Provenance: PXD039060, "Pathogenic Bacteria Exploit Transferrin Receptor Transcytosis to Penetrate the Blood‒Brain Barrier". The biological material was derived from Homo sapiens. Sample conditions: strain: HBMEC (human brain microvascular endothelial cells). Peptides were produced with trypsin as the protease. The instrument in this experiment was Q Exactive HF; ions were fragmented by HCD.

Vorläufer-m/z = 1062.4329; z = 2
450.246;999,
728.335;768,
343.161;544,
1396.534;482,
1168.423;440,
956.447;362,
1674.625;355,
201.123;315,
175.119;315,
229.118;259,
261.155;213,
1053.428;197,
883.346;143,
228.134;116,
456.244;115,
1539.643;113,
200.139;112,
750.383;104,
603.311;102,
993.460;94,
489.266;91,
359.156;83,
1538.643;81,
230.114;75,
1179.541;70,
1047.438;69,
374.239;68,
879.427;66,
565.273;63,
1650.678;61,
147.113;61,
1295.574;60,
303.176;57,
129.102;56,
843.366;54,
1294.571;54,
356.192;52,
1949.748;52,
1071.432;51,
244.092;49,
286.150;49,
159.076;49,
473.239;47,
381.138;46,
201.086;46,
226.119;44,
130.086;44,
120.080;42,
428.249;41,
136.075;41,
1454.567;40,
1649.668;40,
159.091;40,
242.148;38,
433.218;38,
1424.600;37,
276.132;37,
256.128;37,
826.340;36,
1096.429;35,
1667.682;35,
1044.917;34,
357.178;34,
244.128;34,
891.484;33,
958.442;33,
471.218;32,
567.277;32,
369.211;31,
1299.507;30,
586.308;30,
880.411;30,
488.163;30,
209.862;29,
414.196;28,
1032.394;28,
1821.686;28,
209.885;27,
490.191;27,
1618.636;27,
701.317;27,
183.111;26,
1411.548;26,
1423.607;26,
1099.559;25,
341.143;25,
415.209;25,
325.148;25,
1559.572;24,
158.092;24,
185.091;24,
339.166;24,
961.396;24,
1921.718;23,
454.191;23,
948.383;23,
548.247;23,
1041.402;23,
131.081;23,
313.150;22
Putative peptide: none found
Measured neutral mass: 2122.851 Da